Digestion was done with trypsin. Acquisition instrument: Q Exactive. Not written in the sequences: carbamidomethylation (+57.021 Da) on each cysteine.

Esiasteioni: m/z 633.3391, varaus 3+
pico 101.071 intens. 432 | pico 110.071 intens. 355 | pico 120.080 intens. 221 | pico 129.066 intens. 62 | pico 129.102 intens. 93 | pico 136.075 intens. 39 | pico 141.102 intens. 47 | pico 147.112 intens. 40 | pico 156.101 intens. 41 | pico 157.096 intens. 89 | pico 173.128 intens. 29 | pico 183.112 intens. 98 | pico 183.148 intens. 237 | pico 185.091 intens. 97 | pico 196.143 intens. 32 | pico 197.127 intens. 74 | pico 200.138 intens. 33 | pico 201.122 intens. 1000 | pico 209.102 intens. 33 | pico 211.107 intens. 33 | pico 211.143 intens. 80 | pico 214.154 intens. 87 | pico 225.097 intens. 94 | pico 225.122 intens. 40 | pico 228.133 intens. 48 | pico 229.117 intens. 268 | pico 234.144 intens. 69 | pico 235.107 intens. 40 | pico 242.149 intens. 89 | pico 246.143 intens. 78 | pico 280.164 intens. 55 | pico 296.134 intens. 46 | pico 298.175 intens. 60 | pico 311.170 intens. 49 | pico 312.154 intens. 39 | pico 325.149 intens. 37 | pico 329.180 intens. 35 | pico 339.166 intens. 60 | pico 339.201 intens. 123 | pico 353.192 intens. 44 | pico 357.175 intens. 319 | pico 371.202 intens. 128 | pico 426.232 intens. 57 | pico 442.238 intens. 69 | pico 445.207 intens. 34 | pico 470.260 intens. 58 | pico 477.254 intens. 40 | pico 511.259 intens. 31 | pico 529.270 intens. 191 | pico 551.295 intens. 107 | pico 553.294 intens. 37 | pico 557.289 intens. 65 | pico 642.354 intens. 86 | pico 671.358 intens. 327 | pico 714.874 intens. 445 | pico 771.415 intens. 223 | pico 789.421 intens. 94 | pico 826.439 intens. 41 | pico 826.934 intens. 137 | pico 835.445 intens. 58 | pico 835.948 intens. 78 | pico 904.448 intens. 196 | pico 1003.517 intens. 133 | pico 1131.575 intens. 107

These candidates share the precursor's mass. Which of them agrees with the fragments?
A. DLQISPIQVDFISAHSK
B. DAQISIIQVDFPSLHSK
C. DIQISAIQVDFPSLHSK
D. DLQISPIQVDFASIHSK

A, peptide DLQISPIQVDFISAHSK.

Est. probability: 0.99
Interpreted peaks: Q immonium at 101.071, H immonium at 110.071, F immonium at 120.080, y1-H2O at 129.102, y1 at 147.112, int(SP-CO) at 157.096, int(PI-CO) at 183.148, int(SP) at 185.091, int(QV-CO) at 200.138, a2 at 201.122, int(AH) at 209.102, b2-H2O at 211.107, int(PI) at 211.143, int(LQ-CO) at 214.154, int(HS) at 225.097, int(QV) at 228.133, b2 at 229.117, y2 at 234.144, int(LQ) at 242.149, int(ISP-H2O) at 280.164, int(SAH) at 296.134, int(ISP) at 298.175, a3 at 329.180, b3-H2O at 339.166, int(PIQ) at 339.201, y3-H2O at 353.192, b3 at 357.175, y3 at 371.202, int(QISP) at 426.232, y4 at 442.238, b4 at 470.260, y5-H2O at 511.259, y5 at 529.270, int(PIQVD) at 553.294, b5 at 557.289, y6 at 642.354, y12^2+ at 671.358, y13^2+ at 714.874, y14^2+ at 771.415, y7 at 789.421, y15-H2O^2+ at 826.439, y15-NH3^2+ at 826.934, y15^2+ at 835.445, y15^2+ iso1 at 835.948, y8 at 904.448, y9 at 1003.517, y10 at 1131.575